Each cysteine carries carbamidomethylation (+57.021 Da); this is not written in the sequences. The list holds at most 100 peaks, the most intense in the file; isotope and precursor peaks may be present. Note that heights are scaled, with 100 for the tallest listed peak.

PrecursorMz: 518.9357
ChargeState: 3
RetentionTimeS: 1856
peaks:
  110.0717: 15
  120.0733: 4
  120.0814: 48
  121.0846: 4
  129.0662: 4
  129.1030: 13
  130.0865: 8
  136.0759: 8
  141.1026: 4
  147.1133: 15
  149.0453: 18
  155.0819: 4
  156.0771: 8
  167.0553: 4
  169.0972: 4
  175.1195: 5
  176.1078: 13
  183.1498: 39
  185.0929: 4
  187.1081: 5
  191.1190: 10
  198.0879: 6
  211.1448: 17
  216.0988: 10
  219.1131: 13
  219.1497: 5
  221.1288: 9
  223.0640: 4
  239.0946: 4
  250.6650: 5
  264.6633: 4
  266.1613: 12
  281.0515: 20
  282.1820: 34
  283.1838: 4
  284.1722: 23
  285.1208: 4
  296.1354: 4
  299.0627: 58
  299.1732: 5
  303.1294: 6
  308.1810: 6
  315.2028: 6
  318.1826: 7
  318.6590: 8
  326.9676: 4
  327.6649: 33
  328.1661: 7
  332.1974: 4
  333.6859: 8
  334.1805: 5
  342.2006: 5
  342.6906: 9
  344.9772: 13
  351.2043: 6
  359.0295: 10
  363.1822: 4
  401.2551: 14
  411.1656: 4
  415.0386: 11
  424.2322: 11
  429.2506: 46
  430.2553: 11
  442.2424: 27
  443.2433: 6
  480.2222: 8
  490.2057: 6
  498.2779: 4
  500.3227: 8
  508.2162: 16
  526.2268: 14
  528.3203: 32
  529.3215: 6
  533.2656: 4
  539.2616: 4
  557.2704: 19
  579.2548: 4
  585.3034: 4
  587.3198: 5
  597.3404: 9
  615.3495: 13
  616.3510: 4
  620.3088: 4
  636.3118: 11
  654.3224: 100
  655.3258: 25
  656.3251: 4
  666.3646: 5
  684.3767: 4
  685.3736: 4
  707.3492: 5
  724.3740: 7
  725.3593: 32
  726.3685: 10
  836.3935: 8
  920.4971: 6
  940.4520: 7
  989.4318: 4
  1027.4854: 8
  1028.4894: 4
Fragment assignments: 147.1133 (y(1)) | 284.1722 (y(2)) | 442.2424 (y(4)) | 557.2704 (y(5)) | 654.3224 (y(6)) | 327.6649 (y(6) 2+) | 725.3593 (y(7)) | 363.1822 (y(7) 2+) | 940.4520 (y(9)) | 1027.4854 (y(10)) | 211.1448 (b(2)) | 282.1820 (b(3)) | 429.2506 (b(4)) | 528.3203 (b(5)) | 615.3495 (b(6)) | 129.1030 (y(1)-H2O) | 130.0865 (y(1)-NH3) | 266.1613 (y(2)-H2O) | 424.2322 (y(4)-H2O) | 539.2616 (y(5)-H2O) | 636.3118 (y(6)-H2O) | 318.6590 (y(6)-H2O 2+) | 707.3492 (y(7)-H2O) | 836.3935 (y(8)-NH3) | 597.3404 (b(6)-H2O) | 684.3767 (b(7)-H2O) | 183.1498 (a(2)) | 401.2551 (a(4)) | 500.3227 (a(5)) | 141.1026 (internal AP-CO) | 169.0972 (internal AP) | 187.1081 (internal VS) | 191.1190 (internal AF-CO) | 198.0879 (internal SQ-H2O) | 216.0988 (internal SQ) | 219.1131 (internal AF) | 285.1208 (internal SSQ-H2O) | 296.1354 (internal GTH) | 303.1294 (internal SSQ) | 318.1826 (internal AFV) | 332.1974 (internal IAF) | 411.1656 (internal DGTH) | 508.2162 (internal PDGTH) | 110.0717 (Imm-H) | 120.0814 (Imm-F) | 121.0846 (Imm-F isotope) | 283.1838 (b(3) isotope) | 328.1661 (y(6) 2+ isotope) | 430.2553 (b(4) isotope) | 443.2433 (y(4) isotope) | 529.3215 (b(5) isotope) | 616.3510 (b(6) isotope) | 655.3258 (y(6) isotope) | 656.3251 (y(6) 2nd isotope) | 726.3685 (y(7) isotope) | 1028.4894 (y(10) isotope)
Peptide: PIAFVSSQAPDGTHK
How sure: 0.99
Mods: none | Calculated mass: 1553.7838 Da | Share of listed intensity explained: 70% | Neutral mass: 1553.785 Da | Residues the ladder does not order: P1-I2, S7-Q8, G12-T13

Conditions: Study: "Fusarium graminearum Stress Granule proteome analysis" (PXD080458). Species sampled: Fusarium graminearum. Conditions of this sample: extract: stress granule-enriched fraction. The sample was digested using trypsin. The peptides were measured on Q Exactive.